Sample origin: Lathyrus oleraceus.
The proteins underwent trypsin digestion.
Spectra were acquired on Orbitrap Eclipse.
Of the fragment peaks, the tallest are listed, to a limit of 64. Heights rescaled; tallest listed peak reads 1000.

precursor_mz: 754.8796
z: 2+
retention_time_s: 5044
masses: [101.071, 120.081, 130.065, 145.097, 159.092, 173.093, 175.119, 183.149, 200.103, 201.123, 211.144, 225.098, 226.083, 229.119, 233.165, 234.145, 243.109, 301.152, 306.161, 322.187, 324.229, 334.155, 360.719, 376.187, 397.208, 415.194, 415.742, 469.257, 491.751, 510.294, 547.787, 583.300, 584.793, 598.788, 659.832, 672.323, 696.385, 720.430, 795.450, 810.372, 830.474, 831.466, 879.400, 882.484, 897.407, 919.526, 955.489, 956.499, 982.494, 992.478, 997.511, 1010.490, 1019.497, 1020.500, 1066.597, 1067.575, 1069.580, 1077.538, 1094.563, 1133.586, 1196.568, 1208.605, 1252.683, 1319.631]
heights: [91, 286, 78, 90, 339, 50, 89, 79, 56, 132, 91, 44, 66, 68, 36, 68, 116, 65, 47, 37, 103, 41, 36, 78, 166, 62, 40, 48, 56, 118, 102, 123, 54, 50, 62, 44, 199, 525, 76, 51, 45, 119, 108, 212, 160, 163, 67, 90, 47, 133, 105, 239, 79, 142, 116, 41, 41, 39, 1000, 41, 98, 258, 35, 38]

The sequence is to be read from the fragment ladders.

The precursor appears at m/z 754.8796 with charge 2+; its neutral mass is 1507.745 Da.

y series, read from the C-terminus, starting from water plus a proton (19.018):
y1 175.119: +156.101 = R
y2 322.187: +147.068 = F
y3 469.257: +147.070 = F
y4 583.300: +114.043 = N
y5 696.385: +113.085 = L/I
y6 795.450: +99.065 = V
y7 882.484: +87.034 = S
y8 997.511: +115.027 = D
y9 1094.563: +97.052 = P
y10 1208.605: +114.042 = N
Last y ion to whole peptide (MH+): 300.15 = unidentified residues

b series, N-terminal residue first, counted from a proton (1.007):
b2 173.093: +172.086 = a gap that may be A + T (this step gives no order)
b3 301.152: +128.059 = Q
b4 415.194: +114.042 = N

The steps fix [172.086 Da]QNPDSVLNFFR, where a mass stands for residues that they leave open. Leu and Ile weigh the same, so both are written L.

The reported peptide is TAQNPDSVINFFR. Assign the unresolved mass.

172.086 = TA (calculated 172.085)
The peptide's calculated mass is 1507.742 Da.

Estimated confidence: 0.99
What each peak is:
ion	m/z
y9	1094.56
F immonium	120.08
y10	1208.61
y7	882.48
y5	696.39
y4	583.30
y8	997.51
y9++	547.79
Q immonium	101.07
a2	145.10
y1	175.12
y6	795.45
b3	301.15
b4	415.19
y11-H2O++	659.83
b2	173.09
y3	469.26
y9-NH3	1077.54
y11-NH3	1319.63
y2	322.19
Further peaks fit a co-eluting peptide: LGATQSHDSIWFAQPIIYSK [z=3] - y2 234.15, y3 397.21, y4 510.29, y6 720.43, b8 810.37, b9 897.41, y8 919.53, b10 1010.49, y9 1066.60, b11 1196.57